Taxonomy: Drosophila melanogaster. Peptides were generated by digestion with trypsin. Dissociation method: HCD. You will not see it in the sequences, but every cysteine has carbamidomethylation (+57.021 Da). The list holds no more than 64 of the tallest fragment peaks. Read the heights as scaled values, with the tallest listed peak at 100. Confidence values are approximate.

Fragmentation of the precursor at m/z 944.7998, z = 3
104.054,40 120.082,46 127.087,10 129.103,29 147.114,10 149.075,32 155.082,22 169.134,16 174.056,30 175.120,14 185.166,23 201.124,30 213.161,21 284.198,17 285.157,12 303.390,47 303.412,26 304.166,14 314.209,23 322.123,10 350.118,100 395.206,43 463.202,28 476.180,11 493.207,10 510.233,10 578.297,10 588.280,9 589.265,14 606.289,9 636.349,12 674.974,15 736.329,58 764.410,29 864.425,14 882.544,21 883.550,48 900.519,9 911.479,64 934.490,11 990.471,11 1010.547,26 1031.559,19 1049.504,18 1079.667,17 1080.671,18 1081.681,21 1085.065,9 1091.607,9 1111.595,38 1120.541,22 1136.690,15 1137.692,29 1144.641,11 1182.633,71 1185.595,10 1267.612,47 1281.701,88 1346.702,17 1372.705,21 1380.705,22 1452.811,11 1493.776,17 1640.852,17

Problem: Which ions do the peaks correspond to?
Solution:
- 175.12: y1 +R
- 395.21: y3 +GY
- 510.23: y4 +D
- 736.33: y6 +PE
- 864.43: y7 +K
- 1049.50: y9 +NA
- 1120.54: y10 +A
- 1267.61: y11 +F
- 1380.71: y12 +I
- 1493.78: y13 +L
- 1640.85: y14 +F
- 934.49: y17(2+) +AGV
- 1085.07: y20(2+) +SDV
- 1185.60: y22(2+) +SN
- 350.12: b2 +M(+15.99)W(+15.99)
- 463.20: b3 +I
- 493.21: y4-NH3
- 322.12: a2
- 304.17: int. GVF
- 104.05: imm M
- 120.08: imm F

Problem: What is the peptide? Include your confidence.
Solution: M(+15.99)W(+15.99)ISNSDVAGVFLIFANAKPEDGYR - probable

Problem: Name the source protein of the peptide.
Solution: Short/branched chain specific acyl-CoA dehydrogenase, mitochondrial (CG3902, Q95U46), residues 186 to 210; number of other genes with the same peptide: 1.

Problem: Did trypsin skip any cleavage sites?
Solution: Zero.

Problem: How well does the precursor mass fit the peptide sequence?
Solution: The theoretical m/z is 944.7936, which gives an error of +6.6 ppm.

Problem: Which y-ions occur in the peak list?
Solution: y1, y3, y4, y6, y7, y9, y10, y11, y12, y13, y14, y17, y20 and y22.